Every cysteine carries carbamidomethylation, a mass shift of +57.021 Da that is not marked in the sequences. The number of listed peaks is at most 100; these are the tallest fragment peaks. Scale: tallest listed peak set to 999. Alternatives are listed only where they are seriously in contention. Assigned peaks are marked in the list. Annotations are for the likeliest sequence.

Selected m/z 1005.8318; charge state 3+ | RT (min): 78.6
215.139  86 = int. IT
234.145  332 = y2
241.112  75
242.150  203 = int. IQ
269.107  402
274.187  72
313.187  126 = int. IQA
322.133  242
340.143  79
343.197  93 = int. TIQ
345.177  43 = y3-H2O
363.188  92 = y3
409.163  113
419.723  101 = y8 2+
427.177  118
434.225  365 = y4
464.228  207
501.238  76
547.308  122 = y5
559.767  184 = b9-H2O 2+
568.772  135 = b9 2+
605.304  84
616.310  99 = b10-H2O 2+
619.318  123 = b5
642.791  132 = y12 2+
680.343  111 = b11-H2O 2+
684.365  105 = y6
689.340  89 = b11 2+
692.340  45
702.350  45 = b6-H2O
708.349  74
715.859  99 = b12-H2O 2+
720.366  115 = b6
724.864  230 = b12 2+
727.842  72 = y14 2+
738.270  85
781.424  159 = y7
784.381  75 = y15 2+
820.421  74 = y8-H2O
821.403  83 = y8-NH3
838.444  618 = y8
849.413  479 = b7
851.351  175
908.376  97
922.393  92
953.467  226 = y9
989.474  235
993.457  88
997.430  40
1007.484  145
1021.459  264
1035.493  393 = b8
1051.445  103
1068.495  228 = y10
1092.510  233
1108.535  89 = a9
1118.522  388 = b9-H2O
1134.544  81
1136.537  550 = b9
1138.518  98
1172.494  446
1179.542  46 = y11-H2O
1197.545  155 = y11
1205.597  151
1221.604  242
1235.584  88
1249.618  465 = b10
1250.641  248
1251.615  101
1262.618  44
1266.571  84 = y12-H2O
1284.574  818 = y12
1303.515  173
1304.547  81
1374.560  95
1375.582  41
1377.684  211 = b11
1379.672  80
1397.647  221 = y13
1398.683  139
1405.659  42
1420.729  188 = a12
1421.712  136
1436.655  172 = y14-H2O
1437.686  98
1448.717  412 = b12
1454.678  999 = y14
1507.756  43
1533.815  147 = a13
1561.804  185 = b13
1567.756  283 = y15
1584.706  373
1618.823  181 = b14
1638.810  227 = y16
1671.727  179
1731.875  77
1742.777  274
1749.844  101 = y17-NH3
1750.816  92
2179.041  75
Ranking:
* FRDSITEWTIQAIGISEDDGPHIAESK, 99%
Mods: none; Chemical formula: C132H203N35O46; Monoisotopic mass: 3014.4621 Da; Explained intensity: 63%; Residues the ladder does not order: F1-I5, S26-K27
Looks chimeric with: HMASPLAMPSMMFDSMAR/2 at m/z 1005.94, with 269.107 (b2), 340.143 (b3), 427.177 (b4), 464.228 (y4), 708.349 (b7), 1172.494 (y10), 1374.560 (y12), 1584.706 (y14), 1671.727 (y15), 1742.777 (y16)

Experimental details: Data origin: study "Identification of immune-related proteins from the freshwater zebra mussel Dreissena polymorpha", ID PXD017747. The sample is from Dreissena polymorpha. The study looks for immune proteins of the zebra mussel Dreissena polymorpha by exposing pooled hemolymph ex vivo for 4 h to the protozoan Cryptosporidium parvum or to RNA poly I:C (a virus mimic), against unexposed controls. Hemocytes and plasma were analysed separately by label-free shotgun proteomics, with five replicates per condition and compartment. enzyme=trypsin. Acquisition was done on Q Exactive HF.